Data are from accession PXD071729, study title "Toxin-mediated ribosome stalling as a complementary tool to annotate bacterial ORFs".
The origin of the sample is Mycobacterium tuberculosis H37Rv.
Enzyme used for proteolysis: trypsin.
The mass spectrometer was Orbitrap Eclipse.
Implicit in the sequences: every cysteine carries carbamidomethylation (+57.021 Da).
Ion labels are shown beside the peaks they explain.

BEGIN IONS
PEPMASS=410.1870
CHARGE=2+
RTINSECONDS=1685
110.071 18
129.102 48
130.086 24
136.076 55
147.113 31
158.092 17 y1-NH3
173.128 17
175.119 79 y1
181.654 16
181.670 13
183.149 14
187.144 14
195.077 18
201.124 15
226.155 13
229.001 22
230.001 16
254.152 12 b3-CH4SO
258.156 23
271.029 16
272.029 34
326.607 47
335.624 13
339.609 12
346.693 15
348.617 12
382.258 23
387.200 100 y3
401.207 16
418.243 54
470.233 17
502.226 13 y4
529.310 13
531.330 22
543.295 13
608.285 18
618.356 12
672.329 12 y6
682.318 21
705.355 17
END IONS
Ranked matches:
  M(ox)GLDPDR: almost certain, 98%
Modifications: oxidation on M1
Intensity explained: 24%
Cleavages seen: 4 of 6
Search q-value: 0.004
Taxon: Mycobacterium tuberculosis
Precursor neutral mass: 818.359 Da